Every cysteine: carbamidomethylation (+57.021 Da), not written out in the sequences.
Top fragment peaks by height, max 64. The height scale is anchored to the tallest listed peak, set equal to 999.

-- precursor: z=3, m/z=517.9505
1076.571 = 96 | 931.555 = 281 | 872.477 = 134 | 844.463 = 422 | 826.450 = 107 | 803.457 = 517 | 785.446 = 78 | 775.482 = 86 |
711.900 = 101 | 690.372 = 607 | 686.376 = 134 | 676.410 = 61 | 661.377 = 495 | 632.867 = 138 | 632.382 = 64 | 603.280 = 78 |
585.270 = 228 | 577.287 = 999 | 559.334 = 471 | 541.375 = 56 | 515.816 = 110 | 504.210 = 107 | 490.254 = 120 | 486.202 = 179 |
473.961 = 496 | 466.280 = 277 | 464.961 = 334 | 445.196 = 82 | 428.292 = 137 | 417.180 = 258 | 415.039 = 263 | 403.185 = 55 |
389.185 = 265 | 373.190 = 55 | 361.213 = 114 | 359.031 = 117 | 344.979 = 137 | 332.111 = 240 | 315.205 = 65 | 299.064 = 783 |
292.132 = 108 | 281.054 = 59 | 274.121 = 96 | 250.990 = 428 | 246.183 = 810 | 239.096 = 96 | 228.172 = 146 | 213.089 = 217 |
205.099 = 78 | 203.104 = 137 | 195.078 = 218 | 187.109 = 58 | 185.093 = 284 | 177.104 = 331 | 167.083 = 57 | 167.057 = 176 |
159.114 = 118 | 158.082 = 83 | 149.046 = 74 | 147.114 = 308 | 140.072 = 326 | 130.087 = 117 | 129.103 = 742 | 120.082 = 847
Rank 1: ETGFSVKLLSEDVK
P(correct): 99%
Other candidates: none in contention
PTMs: none
Mass error: +6.7 ppm
Explained intensity: 64%
Backbone bonds with an ion: 13 of 13
Protein: Tyrosine-protein phosphatase non-receptor type 2 (PTPN2, P17706)
Residues: 138-151
Taxon: Homo sapiens
Residues the ladder does not order: none
Identified fragments:
577.287,y5
120.082,imm. F
246.183,y2
129.103,y1-H2O
690.372,y6
803.457,y7
661.377,y12^2
559.334,y10^2
844.463,b8-H2O
177.104,int. GF-CO
147.114,y1
931.555,y8
466.280,y8^2
417.180,b4-H2O
332.111,int. SED
213.089,b2-H2O
228.172,y2-H2O
632.867,y11^2
203.104,a2
428.292,int. SVKL
490.254,y4
159.114,int. SV-CO
130.087,y1-NH3
361.213,y3
515.816,y9^2
292.132,int. GFS
504.210,b5-H2O
711.900,y13^2
274.121,int. GFS-H2O
445.196,int. LSED
603.280,b6-H2O
785.446,y7-H2O
205.099,int. GF
315.205,int. SVK
187.109,int. SV

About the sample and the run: Sampled organism(s): Homo sapiens. Proteins were cut into peptides with trypsin. Fragmentation method: HCD.